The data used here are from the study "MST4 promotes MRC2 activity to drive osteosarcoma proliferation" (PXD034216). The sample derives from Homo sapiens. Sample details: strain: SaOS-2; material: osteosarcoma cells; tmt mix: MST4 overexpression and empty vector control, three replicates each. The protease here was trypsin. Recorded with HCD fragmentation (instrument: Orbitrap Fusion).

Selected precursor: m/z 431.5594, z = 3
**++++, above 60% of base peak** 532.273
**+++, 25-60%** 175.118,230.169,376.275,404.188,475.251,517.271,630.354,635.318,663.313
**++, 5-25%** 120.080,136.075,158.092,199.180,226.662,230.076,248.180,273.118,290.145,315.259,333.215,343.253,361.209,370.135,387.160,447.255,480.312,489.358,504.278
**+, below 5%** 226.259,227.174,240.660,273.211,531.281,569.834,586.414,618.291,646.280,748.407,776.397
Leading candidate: [TMT6plex]-MNGMLLNDR - confident
Mods: a TMT 6/10/11-plex tag on the N-terminus | Chemical formula: C50[13C]4H94N15[15N]O16S2 | Calculated mass: 1291.6580 Da | Precursor mass error: -1.2 ppm | Bonds covered: 8 of 8 | Stretches of unproven order: none
Fragment assignments:
158.09 → y1-NH3
175.12 → y1
199.18 → LL-CO internal
227.17 → LL internal
230.08 → ND internal
230.17 → intact tag
273.12 → y2-NH3
290.15 → y2
333.22 → a1
361.21 → b1
387.16 → y3-NH3
404.19 → y3
447.26 → a2
475.25 → b2
504.28 → a3
517.27 → y4
532.27 → b3
630.35 → y5
635.32 → a4
663.31 → b4
748.41 → a5
776.40 → b5